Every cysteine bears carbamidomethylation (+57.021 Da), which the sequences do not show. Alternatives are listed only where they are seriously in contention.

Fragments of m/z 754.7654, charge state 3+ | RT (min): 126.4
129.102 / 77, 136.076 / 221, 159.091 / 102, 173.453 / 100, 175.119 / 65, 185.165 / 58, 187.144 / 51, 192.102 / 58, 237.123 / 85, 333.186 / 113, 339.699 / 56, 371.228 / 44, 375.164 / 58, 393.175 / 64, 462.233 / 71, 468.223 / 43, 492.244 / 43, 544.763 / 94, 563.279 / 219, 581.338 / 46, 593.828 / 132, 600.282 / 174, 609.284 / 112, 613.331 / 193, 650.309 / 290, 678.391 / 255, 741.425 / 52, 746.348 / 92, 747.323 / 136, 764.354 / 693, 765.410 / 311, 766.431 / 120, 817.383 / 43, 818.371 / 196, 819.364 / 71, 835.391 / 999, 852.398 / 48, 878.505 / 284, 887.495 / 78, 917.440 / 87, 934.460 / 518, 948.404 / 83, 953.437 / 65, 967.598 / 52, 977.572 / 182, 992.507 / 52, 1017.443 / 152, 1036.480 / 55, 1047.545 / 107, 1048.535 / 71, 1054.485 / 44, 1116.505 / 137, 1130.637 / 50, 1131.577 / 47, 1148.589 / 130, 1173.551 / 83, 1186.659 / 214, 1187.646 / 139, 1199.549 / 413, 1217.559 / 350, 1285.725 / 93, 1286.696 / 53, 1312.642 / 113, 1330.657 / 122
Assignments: 581.338 is y5 | 678.391 is y6 | 339.699 is y6++ | 765.410 is y7 | 878.505 is y8 | 977.572 is y9 | 887.495 is b8 | 1186.659 is b11 | 593.828 is b11++ | 1285.725 is b12
Proposed peptides:
  LLSR[Label:13C(6)]PQDALEGVVLSPSLEAR[Label:13C(6)]	0.90
Molecular formula: C86[13C]12H168N28O32
Precursor mass error: -1.7 ppm
Share of listed intensity explained: 18%
Source protein: ATPase family AAA domain-containing protein 3A (ATAD3A, Q9NVI7)
Position in protein: 307-327
Organism: Homo sapiens
Precursor neutral mass: 2261.274 Da
Residues whose order the peaks leave open: L1-A8, L9-G11, S17-R21

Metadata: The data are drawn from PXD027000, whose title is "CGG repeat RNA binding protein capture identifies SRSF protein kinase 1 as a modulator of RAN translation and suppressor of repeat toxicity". Species: Homo sapiens. The digesting enzyme was trypsin. The fragmentation method was HCD, and the measurements were made on Orbitrap Fusion.